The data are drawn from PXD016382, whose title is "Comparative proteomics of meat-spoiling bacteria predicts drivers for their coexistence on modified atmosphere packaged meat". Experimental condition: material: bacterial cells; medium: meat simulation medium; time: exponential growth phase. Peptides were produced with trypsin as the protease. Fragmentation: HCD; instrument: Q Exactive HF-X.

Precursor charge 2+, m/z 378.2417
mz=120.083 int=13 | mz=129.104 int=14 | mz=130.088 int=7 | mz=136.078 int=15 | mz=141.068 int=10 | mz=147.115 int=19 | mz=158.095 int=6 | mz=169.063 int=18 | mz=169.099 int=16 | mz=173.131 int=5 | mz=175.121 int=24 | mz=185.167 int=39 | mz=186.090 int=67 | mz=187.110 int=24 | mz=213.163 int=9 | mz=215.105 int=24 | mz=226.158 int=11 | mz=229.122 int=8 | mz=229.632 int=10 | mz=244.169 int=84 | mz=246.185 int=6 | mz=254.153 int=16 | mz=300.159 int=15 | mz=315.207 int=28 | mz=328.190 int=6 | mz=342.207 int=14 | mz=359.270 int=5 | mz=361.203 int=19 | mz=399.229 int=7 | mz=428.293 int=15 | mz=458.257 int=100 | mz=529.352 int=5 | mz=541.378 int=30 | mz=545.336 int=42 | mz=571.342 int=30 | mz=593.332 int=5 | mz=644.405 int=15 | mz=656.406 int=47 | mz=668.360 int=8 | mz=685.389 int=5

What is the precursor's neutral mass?
That works out to 754.469 Da: (m/z − 1.00728) × 2.

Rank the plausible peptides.
VDLLAPK
Est. probability: 99%

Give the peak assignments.
- y1, 147.115
- y2, 244.169
- y3, 315.207
- y4, 428.293
- y5, 541.378
- y6, 656.406
- b2, 215.105
- b3, 328.190
- y1-18, 129.104
- y1-17, 130.088
- y2-18, 226.158
- a2, 187.110
- int DLL, 342.207

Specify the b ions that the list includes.
b2 and b3.

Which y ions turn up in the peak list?
y1, y2, y3, y4, y5 and y6.